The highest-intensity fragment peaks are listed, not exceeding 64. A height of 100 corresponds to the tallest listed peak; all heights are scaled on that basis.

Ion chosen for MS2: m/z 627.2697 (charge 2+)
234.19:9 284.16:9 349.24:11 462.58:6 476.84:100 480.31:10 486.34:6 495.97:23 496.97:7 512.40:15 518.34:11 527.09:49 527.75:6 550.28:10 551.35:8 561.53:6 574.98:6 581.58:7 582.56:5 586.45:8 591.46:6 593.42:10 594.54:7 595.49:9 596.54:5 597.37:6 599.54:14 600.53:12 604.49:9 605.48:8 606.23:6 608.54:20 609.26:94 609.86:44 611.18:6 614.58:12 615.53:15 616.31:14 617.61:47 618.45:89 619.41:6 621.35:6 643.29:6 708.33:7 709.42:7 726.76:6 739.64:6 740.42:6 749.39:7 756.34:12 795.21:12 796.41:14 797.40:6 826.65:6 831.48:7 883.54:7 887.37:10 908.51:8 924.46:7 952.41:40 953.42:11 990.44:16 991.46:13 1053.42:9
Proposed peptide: EATPDM[Oxidation]LMDSK
Conf.: 85%
Modifications: oxidation on M6
Chemical formula: C50H84N12O21S2
Monoisotopic mass: 1252.5315 Da
Bond coverage: 7 of 10
Measured neutral mass: 1252.525 Da
Assigned peaks: 476.84 y8^2, 618.45 parent-H2O^2, 527.09 y9^2, 952.41 y8, 756.34 b7-H2O, 349.24 y3, 953.42 y8 13C, 887.37 b8-H2O, 593.42 y5, 480.31 y4, 234.19 y2, 1053.42 y9, 284.16 b3-H2O, 740.42 y6, 486.34 a5, 643.29 b6-H2O

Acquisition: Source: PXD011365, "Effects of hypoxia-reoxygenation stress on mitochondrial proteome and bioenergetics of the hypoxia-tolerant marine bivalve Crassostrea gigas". Sample origin: Magallana gigas. Experimental condition: material: gill mitochondria; extract: phosphoprotein-enriched mitochondrial proteins. Proteolysis: trypsin. Fragment tolerance: 0.5 m/z.